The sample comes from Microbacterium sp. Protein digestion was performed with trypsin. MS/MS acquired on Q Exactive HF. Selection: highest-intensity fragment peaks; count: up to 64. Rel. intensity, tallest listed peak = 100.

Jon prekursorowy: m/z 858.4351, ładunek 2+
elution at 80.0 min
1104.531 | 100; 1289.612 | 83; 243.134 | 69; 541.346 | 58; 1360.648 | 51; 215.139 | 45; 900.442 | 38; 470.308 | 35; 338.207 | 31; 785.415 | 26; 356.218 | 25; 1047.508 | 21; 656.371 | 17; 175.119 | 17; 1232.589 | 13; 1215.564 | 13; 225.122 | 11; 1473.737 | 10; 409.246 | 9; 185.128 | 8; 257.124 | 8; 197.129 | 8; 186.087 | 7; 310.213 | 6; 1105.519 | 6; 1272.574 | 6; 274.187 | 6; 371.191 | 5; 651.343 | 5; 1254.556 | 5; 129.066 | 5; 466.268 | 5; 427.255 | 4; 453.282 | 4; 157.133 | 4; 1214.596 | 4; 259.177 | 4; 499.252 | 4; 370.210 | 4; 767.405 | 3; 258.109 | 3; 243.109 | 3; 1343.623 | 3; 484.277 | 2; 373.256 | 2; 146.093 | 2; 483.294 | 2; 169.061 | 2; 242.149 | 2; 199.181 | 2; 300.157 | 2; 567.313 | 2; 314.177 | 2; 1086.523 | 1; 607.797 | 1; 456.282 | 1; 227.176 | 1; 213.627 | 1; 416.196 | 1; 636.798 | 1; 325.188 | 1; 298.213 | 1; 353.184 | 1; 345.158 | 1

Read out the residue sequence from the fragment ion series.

The precursor has m/z 858.4351 and charge 2+, which gives a neutral mass of 1714.856 Da.

From the C-terminus, the y series, with water plus one proton (19.018) as its origin:
y1 175.119: +156.101 = R
y2 274.187: +99.068 = V
y3 373.256: +99.069 = V
y4 470.308: +97.052 = P
y5 541.346: +71.038 = A
y6 656.371: +115.025 = D
y7 785.415: +129.044 = E
y8 900.442: +115.027 = D
y9 1047.508: +147.066 = F
y10 1104.531: +57.023 = G
y11 1232.589: +128.058 = Q
y12 1289.612: +57.023 = G
y13 1360.648: +71.036 = A
y14 1473.737: +113.089 = L/I
Spacing between the final y ion and MH+: 242.13 = a gap (could be E + L/I, or K + N, in either order)

Take a proton (1.007) as the start and read the b series from the N-terminus:
b2 243.134: +242.127 = a gap (could be E + L/I, or K + N, in either order)
b3 356.218: +113.084 = L/I
b4 427.255: +71.037 = A
b5 484.277: +57.022 = G
b 1343.623: +859.346 = a gap of unknown composition
Last b ion to MH+ minus water: 354.23 = a gap of unknown composition

That gives {242.127}LAGQGFDEDAPVVR; these steps do not settle the rest. Read L as L or I.

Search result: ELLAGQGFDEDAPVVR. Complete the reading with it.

242.127 Da is EL, whose residues add up to 242.127.
Calculated mass 1714.853 Da; observed 1714.856 Da.

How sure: secure, 99%
Interpreted peaks:
129.066,AG internal
157.133,LA-CO internal
175.119,y1
185.128,LA internal
186.087,GQ internal
197.129,PV internal
199.181,LL-CO internal
215.139,a2
225.122,b2-H2O
227.176,LL internal
242.149,LAG internal
243.109,GQG internal
243.134,b2
257.124,AGQ internal
274.187,y2
298.213,LLA internal
338.207,b3-H2O
356.218,b3
370.210,LAGQ internal
373.256,y3
409.246,b4-H2O
427.255,b4
453.282,y4-NH3
456.282,a5
466.268,b5-H2O
470.308,y4
484.277,b5
541.346,y5
607.797,y11-H2O(2+)
636.798,y12-NH3(2+)
651.343,b7-H2O
656.371,y6
767.405,y7-H2O
785.415,y7
900.442,y8
1047.508,y9
1086.523,y10-H2O
1104.531,y10
1215.564,y11-NH3
1232.589,y11
1272.574,y12-NH3
1289.612,y12
1343.623,b13
1360.648,y13
1473.737,y14